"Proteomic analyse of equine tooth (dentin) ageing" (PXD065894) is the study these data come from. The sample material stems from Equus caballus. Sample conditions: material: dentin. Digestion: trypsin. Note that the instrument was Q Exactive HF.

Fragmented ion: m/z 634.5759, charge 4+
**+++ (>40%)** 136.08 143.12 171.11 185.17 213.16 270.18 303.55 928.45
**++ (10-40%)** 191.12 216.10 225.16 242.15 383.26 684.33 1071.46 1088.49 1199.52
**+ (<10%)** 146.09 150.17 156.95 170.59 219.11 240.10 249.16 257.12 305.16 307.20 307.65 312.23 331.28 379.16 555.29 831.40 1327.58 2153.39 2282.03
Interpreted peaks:
- 136.08: immonium Y
- 143.12: a2
- 171.11: b2
- 185.17: int(LV-CO)
- 191.12: int(AF-CO)
- 213.16: int(LV)
- 216.10: int(SQ)
- 219.11: int(AF)
- 242.15: int(LQ)
- 257.12: int(QQ)
- 270.18: b3
- 312.23: int(VLV)
- 379.16: int(SQY)
- 383.26: b4
- 555.29: y4
- 684.33: y5
- 831.40: y6
- 928.45: y7
- 1071.46: y8-NH3
- 1088.49: y8
- 1199.52: y9-NH3
- 1327.58: y10-NH3
Suggested sequence: GLVLVAFSQYLQQC(+57.02)PFEDH(+57.02)VK (outside chance, 30%) or GLVLVAFSQYLQQC(+57.02)PFED(+57.02)HVK (outside chance, 5%)
Precursor neutral mass: 2534.274 Da